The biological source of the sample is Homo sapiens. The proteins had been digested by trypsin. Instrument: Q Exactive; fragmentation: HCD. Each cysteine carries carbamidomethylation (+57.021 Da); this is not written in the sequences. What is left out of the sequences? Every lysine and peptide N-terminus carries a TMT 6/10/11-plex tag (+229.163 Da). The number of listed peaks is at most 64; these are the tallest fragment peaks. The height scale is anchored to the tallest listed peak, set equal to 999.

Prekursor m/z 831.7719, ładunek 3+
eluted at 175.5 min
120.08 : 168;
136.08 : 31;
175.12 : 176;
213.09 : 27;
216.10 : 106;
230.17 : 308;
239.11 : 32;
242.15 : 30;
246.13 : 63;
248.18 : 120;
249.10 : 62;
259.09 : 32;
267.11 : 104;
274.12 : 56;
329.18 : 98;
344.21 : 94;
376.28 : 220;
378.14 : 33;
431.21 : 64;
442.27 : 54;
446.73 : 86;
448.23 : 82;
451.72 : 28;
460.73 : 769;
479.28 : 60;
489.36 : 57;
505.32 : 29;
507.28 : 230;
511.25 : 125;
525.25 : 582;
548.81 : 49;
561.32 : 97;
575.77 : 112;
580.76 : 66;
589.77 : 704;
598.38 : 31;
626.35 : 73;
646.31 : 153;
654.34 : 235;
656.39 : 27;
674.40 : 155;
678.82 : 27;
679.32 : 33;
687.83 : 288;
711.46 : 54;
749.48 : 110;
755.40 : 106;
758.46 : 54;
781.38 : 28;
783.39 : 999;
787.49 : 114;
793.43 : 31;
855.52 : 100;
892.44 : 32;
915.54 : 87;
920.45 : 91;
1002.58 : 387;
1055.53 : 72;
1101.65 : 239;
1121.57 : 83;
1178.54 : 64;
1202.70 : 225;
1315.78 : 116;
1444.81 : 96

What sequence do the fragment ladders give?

The precursor is at m/z 831.7719, its charge is 3+, and its neutral mass is 2492.294 Da.

y-ion ladder, read starting at the C-terminus, from H2O plus a proton (19.018):
y1 175.12: +156.10 = R
y3 448.23: +273.11 = a gap that fits C(+57.02) + L/I, or S + W (order open)
y4 561.32: +113.09 = L/I
y5 674.40: +113.08 = L/I
y6 787.49: +113.09 = L/I
y7 915.54: +128.05 = Q
y8 1002.58: +87.04 = S
y9 1101.65: +99.07 = V
y10 1202.70: +101.05 = T
y11 1315.78: +113.08 = L/I
y12 1444.81: +129.03 = E
The gap from the last y ion to the whole peptide (MH+) is 1048.49, which corresponds to a gap (residues unknown)

With a proton (1.007) as the starting point, the b ladder from the N-terminus reads:
b1 344.21: +343.20 = N with the terminal +229.16
b2 507.28: +163.07 = Y
b3 654.34: +147.06 = F
b4 783.39: +129.05 = E
b5 920.45: +137.06 = H
b7 1178.54: +258.09 = a mass that would fit E + E

Joining the ladders at b 920.45 and y 1444.81: 129.05 = E

Putting the steps together: NYFEHEELTVSQLLL[gap 273.11]R. This is not a full sequence. Read L as L or I.

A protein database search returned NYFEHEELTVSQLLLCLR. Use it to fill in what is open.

C(+57.02)L weighs 273.115, for the gap of 273.11.
Whole peptide: calculated 2492.294 Da, measured 2492.294.

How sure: 99%
Identified fragments:
| m/z | ion |
|---|---|
| 120.08 | imm(F) |
| 136.08 | imm(Y) |
| 175.12 | y1 |
| 216.10 | int(SQ) |
| 230.17 | intact tag |
| 239.11 | int(EH-CO) |
| 242.15 | int(QL) |
| 246.13 | int(LC-CO) |
| 249.10 | int(EH-H2O) |
| 259.09 | int(EE) |
| 267.11 | int(EH) |
| 274.12 | int(LC) |
| 329.18 | int(SQL) |
| 344.21 | b1 |
| 431.21 | y3-NH3 |
| 442.27 | int(SQLL) |
| 448.23 | y3 |
| 451.72 | b5-H2O^2 |
| 460.73 | b5^2 |
| 479.28 | a2 |
| 507.28 | b2 |
| 525.25 | b6^2 |
| 561.32 | y4 |
| 580.76 | b7-H2O^2 |
| 589.77 | b7^2 |
| 626.35 | a3 |
| 646.31 | b8^2 |
| 654.34 | b3 |
| 674.40 | y5 |
| 687.83 | b9-H2O^2 |
| 755.40 | a4 |
| 783.39 | b4 |
| 787.49 | y6 |
| 915.54 | y7 |
| 920.45 | b5 |
| 1002.58 | y8 |
| 1101.65 | y9 |
| 1178.54 | b7 |
| 1202.70 | y10 |
| 1315.78 | y11 |
| 1444.81 | y12 |